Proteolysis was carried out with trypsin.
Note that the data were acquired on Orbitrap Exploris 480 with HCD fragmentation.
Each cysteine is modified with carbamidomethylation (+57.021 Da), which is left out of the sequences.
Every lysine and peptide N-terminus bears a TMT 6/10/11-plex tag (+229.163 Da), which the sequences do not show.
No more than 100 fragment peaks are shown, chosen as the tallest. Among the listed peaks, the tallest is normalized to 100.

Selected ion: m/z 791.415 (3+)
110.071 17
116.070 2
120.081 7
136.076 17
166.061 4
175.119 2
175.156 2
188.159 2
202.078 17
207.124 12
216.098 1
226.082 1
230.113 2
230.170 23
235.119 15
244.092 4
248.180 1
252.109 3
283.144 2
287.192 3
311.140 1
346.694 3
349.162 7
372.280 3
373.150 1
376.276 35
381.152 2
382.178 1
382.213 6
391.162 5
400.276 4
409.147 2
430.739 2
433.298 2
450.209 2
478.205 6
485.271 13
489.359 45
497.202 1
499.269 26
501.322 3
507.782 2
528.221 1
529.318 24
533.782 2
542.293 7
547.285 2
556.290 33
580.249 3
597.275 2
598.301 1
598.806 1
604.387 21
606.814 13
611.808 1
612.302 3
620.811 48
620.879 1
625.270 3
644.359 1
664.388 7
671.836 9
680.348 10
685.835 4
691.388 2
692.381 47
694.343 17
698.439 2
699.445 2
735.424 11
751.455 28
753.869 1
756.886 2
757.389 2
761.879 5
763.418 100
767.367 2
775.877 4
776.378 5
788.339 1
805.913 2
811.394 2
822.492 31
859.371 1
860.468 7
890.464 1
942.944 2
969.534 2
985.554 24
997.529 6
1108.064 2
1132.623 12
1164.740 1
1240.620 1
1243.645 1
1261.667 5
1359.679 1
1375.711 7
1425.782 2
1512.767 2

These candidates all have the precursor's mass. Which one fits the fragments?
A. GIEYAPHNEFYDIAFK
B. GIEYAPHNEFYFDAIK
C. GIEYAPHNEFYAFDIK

GIEYAPHNEFYAFDIK, listed as C.

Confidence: very strong
Annotated peaks: 376.276 y1 | 489.359 y2 | 604.387 y3 | 751.455 y4 | 822.492 y5 | 985.554 y6 | 1132.623 y7 | 1261.667 y8 | 1375.711 y9 | 1512.767 y10 | 756.886 y10 2+ | 287.192 b1 | 400.276 b2 | 529.318 b3 | 692.381 b4 | 763.418 b5 | 860.468 b6 | 997.529 b7 | 499.269 b7 2+ | 556.290 b8 2+ | 1240.620 b9 | 620.811 b9 2+ | 694.343 b10 2+ | 775.877 b11 2+ | 811.394 b12 2+ | 1243.645 y8-H2O | 547.285 b8-H2O 2+ | 611.808 b9-H2O 2+ | 612.302 b9-NH3 2+ | 685.835 b10-NH3 2+ | 767.367 b11-NH3 2+ | 372.280 a2 | 501.322 a3 | 664.388 a4 | 735.424 a5 | 969.534 a7 | 207.124 internal-PH-CO | 216.098 internal-NE-CO | 226.082 internal-NE-H2O | 235.119 internal-PH | 244.092 internal-NE | 252.109 internal-HN | 283.144 internal-FY-CO | 311.140 internal-FY | 349.162 internal-PHN | 373.150 internal-NEF-H2O | 381.152 internal-HNE | 382.178 internal-FYA | 391.162 internal-NEF | 478.205 internal-PHNE | 497.202 internal-YAFD | 528.221 internal-HNEF | 625.270 internal-PHNEF | 788.339 internal-PHNEFY | 110.071 immonium H | 120.081 immonium F | 136.076 immonium Y | 230.170 whole tag | 757.389 y10 2+ iso1 | 776.378 b11 2+ iso1